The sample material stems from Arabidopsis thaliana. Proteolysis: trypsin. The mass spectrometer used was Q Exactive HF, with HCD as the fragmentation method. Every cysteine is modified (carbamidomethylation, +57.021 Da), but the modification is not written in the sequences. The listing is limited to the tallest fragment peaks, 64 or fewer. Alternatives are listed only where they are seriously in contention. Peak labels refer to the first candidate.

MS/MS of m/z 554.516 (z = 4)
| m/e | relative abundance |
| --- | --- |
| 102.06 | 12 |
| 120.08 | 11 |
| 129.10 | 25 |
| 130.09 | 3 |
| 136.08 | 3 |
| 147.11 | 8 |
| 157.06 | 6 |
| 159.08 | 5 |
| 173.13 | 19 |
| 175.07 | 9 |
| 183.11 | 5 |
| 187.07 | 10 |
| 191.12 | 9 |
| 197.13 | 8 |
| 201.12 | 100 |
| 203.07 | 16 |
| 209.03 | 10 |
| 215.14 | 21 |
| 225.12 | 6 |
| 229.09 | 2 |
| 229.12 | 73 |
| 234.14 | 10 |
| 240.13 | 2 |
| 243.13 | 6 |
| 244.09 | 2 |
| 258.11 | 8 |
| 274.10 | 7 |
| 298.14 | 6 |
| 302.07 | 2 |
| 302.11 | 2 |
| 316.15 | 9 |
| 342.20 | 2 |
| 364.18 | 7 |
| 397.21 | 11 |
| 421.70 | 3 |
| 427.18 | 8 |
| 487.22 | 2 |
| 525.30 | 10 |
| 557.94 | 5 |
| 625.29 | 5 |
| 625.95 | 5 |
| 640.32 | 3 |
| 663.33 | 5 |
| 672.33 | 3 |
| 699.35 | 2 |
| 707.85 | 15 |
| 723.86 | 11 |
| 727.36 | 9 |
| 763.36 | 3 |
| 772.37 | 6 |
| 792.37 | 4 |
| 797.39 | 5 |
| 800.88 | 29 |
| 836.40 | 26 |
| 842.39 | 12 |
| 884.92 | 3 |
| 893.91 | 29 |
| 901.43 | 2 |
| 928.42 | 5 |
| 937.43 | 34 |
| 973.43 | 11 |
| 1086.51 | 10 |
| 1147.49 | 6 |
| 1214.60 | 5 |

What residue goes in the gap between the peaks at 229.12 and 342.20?
Observed difference: 113.08. Matching residue: leucine or isoleucine (L/I). Residue mass: 113.08.

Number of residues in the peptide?
The peptide has 20 residues.

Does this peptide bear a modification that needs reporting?
No modification to report.

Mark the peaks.
147.11 [y1] | 234.14 [y2] | 397.21 [y3] | 525.30 [y4] | 727.36 [y6] | 364.18 [y6++] | 842.39 [y7] | 421.70 [y7++] | 973.43 [y8] | 487.22 [y8++] | 1086.51 [y9] | 1214.60 [y10] | 707.85 [y12++] | 772.37 [y13++] | 800.88 [y14++] | 836.40 [y15++] | 557.94 [y15+++] | 893.91 [y16++] | 937.43 [y17++] | 625.29 [y17+++] | 229.12 [b2] | 342.20 [b3] | 129.10 [y1-H2O] | 130.09 [y1-NH3] | 663.33 [y11-H2O++] | 763.36 [y13-H2O++] | 792.37 [y14-NH3++] | 884.92 [y16-H2O++] | 928.42 [y17-H2O++] | 201.12 [a2] | 159.08 [internal-DA-CO] | 175.07 [internal-SD-CO] | 187.07 [internal-DA] | 203.07 [internal-SD] | 215.14 [internal-EL-CO] | 225.12 [internal-EL-H2O] | 243.13 [internal-EL] | 244.09 [internal-DAG] | 258.11 [internal-AGE] | 274.10 [internal-SDA] | 298.14 [internal-LSD-H2O] | 316.15 [internal-LSD] | 102.06 [imm E] | 136.08 [imm Y]

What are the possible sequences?
VELSDAGEAEKLMDSDKYSK
Estimated confidence: high, 99%

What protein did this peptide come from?
Glycine cleavage system H protein 2, mitochondrial (GDH2, O82179), residues 128 to 147.